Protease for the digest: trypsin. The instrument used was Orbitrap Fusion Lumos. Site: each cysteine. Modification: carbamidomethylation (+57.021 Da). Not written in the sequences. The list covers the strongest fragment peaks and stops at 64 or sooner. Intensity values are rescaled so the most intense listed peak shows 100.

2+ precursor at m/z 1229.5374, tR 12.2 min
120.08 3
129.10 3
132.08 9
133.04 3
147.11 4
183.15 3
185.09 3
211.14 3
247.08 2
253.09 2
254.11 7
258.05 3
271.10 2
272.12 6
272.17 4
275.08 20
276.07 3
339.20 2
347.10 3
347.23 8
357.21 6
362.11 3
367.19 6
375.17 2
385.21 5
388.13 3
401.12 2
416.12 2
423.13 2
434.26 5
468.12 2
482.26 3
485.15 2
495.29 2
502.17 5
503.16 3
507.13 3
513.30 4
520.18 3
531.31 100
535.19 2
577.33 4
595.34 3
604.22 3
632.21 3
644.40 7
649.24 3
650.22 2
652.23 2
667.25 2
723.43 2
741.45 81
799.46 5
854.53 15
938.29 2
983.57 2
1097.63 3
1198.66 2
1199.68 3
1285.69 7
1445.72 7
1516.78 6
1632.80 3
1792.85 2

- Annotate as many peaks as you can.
  531.31 [y5], 741.45 [y7], 275.08 [b2], 854.53 [y8], 347.23 [y3], 644.40 [y6], 254.11 [int(PSS-H2O)], 1445.72 [y13], 1285.69 [y12], 272.12 [int(PSS)], 1516.78 [y14], 385.21 [int(LPSS)], 502.17 [b5-H2O], 434.26 [y4], 513.30 [y5-H2O], 147.11 [y1], 482.26 [int(PLPSS)], 595.34 [int(PLPSSI)], 1097.63 [y10], 211.14 [int(LP)], 520.18 [b5], 258.05 [b2-NH3], 503.16 [b5-NH3], 120.08 [imm(F)], 649.24 [b6-H2O], 276.07 [int(CD)], 347.10 [int(CDA)], 185.09 [int(PS)], 362.11 [b3], 183.15 [int(LP-CO)], 133.04 [imm(C(cam))], 129.10 [y1-H2O], 507.13 [int(CDAC)], 723.43 [y7-H2O], 983.57 [y9], 423.13 [int(FCD)], 247.08 [a2], 650.22 [b6-NH3], 401.12 [b4-H2O], 1198.66 [y11], 667.25 [b6]

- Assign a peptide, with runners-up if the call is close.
  NCSGTFCDACSTNELPLPSSIK
How sure: very high, 99%
Close rivals: none